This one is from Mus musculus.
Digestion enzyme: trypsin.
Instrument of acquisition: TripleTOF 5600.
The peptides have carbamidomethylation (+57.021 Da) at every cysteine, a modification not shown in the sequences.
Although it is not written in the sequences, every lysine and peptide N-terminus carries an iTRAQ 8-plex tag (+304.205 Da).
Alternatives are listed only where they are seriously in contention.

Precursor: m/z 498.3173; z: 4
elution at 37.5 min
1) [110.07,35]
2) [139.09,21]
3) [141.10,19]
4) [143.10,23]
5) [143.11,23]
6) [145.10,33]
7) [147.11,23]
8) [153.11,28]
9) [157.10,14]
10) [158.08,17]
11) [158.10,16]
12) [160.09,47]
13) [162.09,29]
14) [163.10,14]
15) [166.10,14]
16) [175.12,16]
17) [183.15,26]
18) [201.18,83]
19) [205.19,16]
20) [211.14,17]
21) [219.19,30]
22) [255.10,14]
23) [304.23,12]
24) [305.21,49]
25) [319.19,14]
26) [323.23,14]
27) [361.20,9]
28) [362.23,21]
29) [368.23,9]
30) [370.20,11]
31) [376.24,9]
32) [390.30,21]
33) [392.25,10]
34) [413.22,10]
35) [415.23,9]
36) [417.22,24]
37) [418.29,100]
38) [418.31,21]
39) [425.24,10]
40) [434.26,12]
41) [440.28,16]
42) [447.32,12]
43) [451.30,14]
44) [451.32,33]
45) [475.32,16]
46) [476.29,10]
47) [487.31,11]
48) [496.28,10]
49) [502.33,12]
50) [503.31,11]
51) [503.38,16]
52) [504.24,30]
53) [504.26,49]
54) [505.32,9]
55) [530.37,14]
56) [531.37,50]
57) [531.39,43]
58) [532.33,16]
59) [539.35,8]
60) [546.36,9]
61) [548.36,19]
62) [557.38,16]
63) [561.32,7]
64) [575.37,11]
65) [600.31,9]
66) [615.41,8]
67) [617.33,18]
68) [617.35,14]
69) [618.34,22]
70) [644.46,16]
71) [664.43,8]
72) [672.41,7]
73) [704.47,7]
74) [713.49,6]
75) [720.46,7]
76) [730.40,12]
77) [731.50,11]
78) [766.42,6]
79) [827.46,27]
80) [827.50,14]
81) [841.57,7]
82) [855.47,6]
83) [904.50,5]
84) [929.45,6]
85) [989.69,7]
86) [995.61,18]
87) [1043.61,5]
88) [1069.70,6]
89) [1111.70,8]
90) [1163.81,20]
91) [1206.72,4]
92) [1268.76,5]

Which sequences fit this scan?
ILLSKPLLSGGAGR
ID confidence: very strong

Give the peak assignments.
{"b1": 418.29, "y6": 504.26, "whole tag": 305.21, "b2": 531.39, "y9": 827.46, "y5": 417.22, "a1": 390.30, "b5": 1163.81, "y7": 617.33, "a2": 503.38, "y1": 175.12, "b3": 644.46, "y8": 730.40, "b4": 731.50, "y7-NH3": 600.31, "b4-H2O": 713.49}

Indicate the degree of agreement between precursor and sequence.
The calculated m/z comes out at 498.3213, for an error of -8.0 ppm.

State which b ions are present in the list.
b1, b2, b3, b4 and b5.

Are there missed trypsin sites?
No missed sites.

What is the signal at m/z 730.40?
You are looking at y8 at m/z 730.40, which corresponds to the last 8 residues (LLSGGAGR), charge 1+.